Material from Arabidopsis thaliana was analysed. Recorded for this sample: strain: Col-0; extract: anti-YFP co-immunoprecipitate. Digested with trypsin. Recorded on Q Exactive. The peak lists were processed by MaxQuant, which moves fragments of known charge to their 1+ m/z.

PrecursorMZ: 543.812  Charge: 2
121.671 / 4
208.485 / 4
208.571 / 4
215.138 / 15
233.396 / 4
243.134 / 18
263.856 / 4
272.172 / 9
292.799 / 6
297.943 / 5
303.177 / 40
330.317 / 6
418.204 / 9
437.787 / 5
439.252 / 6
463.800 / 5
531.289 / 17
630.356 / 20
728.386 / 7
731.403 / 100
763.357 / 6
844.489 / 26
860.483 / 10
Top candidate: ELITVLDQR
Confidence in the match: 99%
Molecular formula: C47H83N13O16
Monoisotopic mass: 1085.6081 Da
Neutral mass: 1085.609 Da
Order not shown by the fragments: E1-L2, Q8-R9
Peak identities:
215.138 a2
243.134 b2
303.177 y2
418.204 y3
439.252 b4-H2O
531.289 y4
630.356 y5
731.403 y6
844.489 y7